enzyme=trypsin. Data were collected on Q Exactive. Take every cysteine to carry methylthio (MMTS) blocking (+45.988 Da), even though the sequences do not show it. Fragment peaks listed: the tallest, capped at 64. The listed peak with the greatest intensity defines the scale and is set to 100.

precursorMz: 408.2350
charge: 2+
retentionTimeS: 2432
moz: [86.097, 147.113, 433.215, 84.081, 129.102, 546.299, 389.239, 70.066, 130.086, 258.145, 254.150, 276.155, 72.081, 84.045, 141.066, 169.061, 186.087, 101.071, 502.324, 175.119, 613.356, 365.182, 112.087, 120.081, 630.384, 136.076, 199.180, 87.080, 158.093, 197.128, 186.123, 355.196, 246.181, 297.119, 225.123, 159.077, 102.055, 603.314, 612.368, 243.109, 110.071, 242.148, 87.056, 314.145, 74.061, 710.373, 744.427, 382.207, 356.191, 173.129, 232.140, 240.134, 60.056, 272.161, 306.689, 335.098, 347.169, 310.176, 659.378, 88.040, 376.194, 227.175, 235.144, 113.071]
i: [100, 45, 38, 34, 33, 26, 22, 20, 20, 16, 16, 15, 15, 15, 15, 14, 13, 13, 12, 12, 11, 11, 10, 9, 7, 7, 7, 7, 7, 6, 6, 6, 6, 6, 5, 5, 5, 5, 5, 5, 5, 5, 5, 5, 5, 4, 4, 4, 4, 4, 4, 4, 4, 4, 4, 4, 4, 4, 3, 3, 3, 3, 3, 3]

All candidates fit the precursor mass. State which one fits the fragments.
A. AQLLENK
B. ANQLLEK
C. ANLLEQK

ANQLLEK, labeled B. Matched fragment ions of the b and y series: 2 for A, 8 for B and 4 for C.

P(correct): 0.99
Peak labels: 84.045 imm E-H2O; 84.081 imm K-NH3; 86.097 imm L/I; 87.056 imm N; 101.071 imm Q; 102.055 imm E; 129.102 y1-H2O; 130.086 y1-NH3; 147.113 y1; 158.093 a2; 169.061 b2-NH3; 186.087 b2; 199.180 LL-CO internal; 227.175 LL internal; 242.148 QL internal; 243.109 NQ internal; 258.145 y2-H2O; 276.155 y2; 297.119 b3-NH3; 306.689 y5-H2O 2+; 314.145 b3; 356.191 NQL internal; 389.239 y3; 502.324 y4; 612.368 y5-H2O; 613.356 y5-NH3; 630.384 y5; 744.427 y6
Further peaks fit a co-eluting peptide: ASIIGSGGR, 2+, precursor 409.23. Ions: 159.077 b2; 175.119 y1; 232.140 y2; 272.161 b3; 376.194 y4; 433.215 y5; 546.299 y6; 659.378 y7